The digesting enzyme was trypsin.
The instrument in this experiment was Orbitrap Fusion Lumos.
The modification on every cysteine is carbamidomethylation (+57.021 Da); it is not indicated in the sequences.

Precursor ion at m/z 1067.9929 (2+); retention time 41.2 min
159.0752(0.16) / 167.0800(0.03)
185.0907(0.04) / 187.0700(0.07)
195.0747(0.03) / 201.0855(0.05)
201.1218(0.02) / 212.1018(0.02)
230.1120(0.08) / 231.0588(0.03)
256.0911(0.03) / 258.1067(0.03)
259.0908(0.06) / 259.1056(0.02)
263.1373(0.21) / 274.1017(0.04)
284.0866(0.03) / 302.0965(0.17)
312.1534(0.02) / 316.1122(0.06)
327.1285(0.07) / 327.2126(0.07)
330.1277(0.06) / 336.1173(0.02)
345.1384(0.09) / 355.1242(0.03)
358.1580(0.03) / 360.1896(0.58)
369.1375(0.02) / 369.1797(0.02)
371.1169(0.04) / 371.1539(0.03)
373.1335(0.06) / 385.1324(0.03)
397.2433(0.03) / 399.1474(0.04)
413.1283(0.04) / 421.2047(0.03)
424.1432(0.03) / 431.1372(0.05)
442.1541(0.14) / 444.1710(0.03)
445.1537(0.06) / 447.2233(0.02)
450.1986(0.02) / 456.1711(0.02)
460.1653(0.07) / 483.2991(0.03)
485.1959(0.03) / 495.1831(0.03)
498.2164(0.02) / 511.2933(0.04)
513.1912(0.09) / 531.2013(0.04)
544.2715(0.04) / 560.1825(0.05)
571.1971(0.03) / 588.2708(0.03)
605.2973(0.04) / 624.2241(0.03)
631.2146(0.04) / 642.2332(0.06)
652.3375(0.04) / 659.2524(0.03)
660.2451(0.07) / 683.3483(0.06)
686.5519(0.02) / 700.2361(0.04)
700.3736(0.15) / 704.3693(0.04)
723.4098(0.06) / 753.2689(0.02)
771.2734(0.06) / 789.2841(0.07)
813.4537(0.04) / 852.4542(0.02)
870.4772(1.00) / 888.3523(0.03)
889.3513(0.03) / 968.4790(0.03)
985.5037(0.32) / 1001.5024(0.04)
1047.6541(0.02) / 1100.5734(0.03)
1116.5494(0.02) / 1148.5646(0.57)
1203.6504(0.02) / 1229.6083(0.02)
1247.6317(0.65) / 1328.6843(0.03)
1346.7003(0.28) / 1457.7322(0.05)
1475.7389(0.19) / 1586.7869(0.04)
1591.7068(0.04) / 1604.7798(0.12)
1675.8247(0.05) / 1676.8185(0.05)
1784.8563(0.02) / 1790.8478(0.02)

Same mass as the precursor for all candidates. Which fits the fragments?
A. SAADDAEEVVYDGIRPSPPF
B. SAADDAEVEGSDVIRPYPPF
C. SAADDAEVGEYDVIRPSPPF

Select A (SAADDAEEVVYDGIRPSPPF). For the b and y ions, the match counts are 24 for A, 14 for B and 17 for C.

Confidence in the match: 99%
Matched peaks: 870.48 = y8; 1247.63 = y11; 360.19 = y3; 1148.56 = y10; 985.50 = y9; 1346.70 = y12; 263.14 = y2; 1475.74 = y13; 302.10 = internal ADD; 159.08 = b2; 700.37 = y6; 442.15 = b5-18; 1604.78 = y14; 345.14 = b4; 513.19 = b6-18; 230.11 = b3; 460.17 = b5; 327.13 = b4-18; 187.07 = internal AD; 660.25 = b7; 327.21 = internal GIR; 789.28 = b8; 373.13 = internal AADD; 642.23 = b7-18; 683.35 = y6-17; 259.09 = internal EE; 771.27 = b8-18; 316.11 = internal DAE; 445.15 = internal DAEE; 330.13 = internal AEE; 1676.82 = y15 isotope; 201.09 = internal AE; 431.14 = internal DDAE; 1675.82 = y15; 1457.73 = y13-18; 185.09 = internal PS; 544.27 = y5; 1591.71 = b15; 813.45 = y7; 531.20 = b6; 1586.79 = y14-18; 258.11 = internal AAD; 968.48 = y9-17; 358.16 = internal EEV; 231.06 = internal DD; 889.35 = b9 isotope; 888.35 = b9; 1328.68 = y12-18; 167.08 = internal PS-18; 447.22 = y4; 1790.85 = y16; 212.10 = b3-18; 336.12 = internal YDG